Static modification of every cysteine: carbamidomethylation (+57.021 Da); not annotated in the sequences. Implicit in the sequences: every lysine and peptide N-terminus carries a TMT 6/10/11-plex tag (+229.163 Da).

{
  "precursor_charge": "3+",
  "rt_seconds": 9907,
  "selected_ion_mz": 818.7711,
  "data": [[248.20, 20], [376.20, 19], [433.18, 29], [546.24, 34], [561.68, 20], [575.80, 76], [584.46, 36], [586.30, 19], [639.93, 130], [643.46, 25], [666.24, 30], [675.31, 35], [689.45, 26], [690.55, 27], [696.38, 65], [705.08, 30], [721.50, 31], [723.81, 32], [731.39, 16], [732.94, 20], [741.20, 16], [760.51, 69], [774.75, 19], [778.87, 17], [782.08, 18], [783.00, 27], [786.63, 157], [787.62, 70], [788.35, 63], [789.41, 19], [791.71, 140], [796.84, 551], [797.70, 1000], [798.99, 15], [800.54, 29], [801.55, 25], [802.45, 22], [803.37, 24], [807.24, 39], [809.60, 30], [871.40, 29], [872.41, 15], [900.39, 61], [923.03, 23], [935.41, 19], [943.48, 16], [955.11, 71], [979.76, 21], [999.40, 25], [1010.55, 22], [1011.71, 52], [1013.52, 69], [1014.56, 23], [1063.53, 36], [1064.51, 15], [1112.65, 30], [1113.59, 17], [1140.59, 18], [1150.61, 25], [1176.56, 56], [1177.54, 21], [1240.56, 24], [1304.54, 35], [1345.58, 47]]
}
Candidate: IENISNLHQLQM(ox)LELGSNR
Probability: 99%
Mods: oxidation on M12 | Theoretical neutral mass: 2453.2899 Da | Bond coverage: 12 of 18 | Species: Mus musculus
Fragment matches:
y4	433.18
y5	546.24
b8++	575.80
b3	586.30
b9++	639.93
y6	675.31
b10++	696.38
y12++	721.50
b11++	760.51
b5	786.63
b5 M+1	787.62
y7	788.35
y7 M+1	789.41
b6	900.39
y8	935.41
b14++	955.11
b15++	1011.71
b7	1013.52
b7 M+1	1014.56
y9	1063.53
y9 M+1	1064.51
b8	1150.61
y10	1176.56
y10 M+1	1177.54
y11	1304.54

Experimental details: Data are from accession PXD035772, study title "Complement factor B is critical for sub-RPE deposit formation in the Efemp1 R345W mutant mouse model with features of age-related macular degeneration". Sampled organism(s): Mus musculus. Digestion of the proteins employed trypsin. Acquisition details: instrument Orbitrap Fusion Lumos, fragmentation CID. Low-resolution MS/MS; allow 0.5 m/z on fragment masses.